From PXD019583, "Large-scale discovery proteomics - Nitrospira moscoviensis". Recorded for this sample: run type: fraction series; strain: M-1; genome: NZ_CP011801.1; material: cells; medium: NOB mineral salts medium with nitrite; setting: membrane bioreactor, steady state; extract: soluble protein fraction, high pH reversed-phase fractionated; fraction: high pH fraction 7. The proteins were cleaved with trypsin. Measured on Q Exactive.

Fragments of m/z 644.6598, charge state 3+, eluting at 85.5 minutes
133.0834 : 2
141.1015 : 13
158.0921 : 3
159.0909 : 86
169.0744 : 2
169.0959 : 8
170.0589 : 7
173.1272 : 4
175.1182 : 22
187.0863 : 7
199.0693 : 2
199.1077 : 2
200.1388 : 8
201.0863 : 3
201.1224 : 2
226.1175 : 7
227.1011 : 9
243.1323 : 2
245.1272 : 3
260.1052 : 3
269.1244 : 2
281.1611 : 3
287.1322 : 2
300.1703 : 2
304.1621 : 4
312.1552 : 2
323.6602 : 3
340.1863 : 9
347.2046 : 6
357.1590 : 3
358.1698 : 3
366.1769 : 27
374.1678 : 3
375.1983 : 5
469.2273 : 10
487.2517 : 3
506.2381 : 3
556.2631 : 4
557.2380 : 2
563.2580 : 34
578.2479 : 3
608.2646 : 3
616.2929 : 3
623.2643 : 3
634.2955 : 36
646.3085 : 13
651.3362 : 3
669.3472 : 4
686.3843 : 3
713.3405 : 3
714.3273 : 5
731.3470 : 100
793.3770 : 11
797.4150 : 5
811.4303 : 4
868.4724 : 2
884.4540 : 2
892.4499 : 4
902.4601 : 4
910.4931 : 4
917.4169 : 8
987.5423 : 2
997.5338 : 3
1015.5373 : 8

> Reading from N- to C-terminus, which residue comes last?
Arginine, R.

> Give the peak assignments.
y1 175.1182, y2 304.1621, y3 375.1983, y4 506.2381, y5 563.2580, y6 634.2955, y7 731.3470, y7^2 366.1769, y8 917.4169, y14^2 793.3770, b2 200.1388, b3 347.2046, b6 686.3843, b8 902.4601, b9 1015.5373, y1-NH3 158.0921, y2-NH3 287.1322, y3-NH3 358.1698, y6-H2O 616.2929, y7-H2O 713.3405, y7-NH3 714.3273, b7-H2O 797.4150, b8-H2O 884.4540, b9-H2O 997.5338, a9 987.5423, int. PA-CO 141.1015, int. PA 169.0959, int. SL-CO 173.1272, int. PE-CO 199.1077, int. AE 201.0863, int. SL 201.1224, int. PAG 226.1175, int. PE 227.1011, int. EL 243.1323, int. FP 245.1272, int. AGM 260.1052, int. LW 300.1703, int. PEL 340.1863, int. PAGM 357.1590, int. FPE 374.1678, int. PELE 469.2273, int. FPEL 487.2517, int. PELES 556.2631, int. PAGMAE 557.2380, int. PELESL 669.3472, W immonium 159.0909

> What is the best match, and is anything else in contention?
{"AKFPELESLWPAGMAER": "99%"}

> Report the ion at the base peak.
At m/z 731.3470 the ion is y7, which denotes the last 7 residues (PAGMAER), charge 1+.